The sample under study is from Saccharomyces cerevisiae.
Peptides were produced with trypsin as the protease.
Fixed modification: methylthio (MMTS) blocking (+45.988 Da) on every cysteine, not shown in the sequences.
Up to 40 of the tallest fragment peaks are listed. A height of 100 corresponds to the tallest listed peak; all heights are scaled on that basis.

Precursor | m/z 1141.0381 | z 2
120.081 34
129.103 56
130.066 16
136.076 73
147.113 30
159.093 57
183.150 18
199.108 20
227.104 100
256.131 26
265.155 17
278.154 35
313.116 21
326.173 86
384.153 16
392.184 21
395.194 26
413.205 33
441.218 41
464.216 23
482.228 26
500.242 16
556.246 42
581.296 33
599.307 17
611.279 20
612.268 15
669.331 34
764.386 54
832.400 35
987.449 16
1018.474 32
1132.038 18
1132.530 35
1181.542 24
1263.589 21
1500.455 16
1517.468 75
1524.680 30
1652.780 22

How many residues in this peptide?
18 residues.

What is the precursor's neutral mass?
Evaluating 2 × (m/z − 1.00728) gives 2280.062 Da.

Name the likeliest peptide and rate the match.
ENSANLKDDIYWYLDYMK
Conf.: fairly high

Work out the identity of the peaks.
y1 (147.11) | y2 (278.15) | y3 (441.22) | y4 (556.25) | y5 (669.33) | y6 (832.40) | y7 (1018.47) | y8 (1181.54) | y11 (1524.68) | y12 (1652.78) | b9 (987.45) | b11 (1263.59) | y1-H2O (129.10) | b3-H2O (313.12) | b4-H2O (384.15) | b6-H2O (611.28) | b6-NH3 (612.27) | precursor-H2O^2 (1132.04) | precursor-NH3^2 (1132.53) | DIY internal (392.18) | Y immonium (136.08) | W immonium (159.09)

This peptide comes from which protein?
Meiotic sister chromatid recombination protein 1 (MSC1, Q03104), residues 275 to 292.

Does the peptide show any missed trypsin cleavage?
1 left uncut: after K7.

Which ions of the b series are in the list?
b9 and b11.

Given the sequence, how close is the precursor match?
The calculated m/z equals 1141.0277; accordingly, the error equals +9.1 ppm.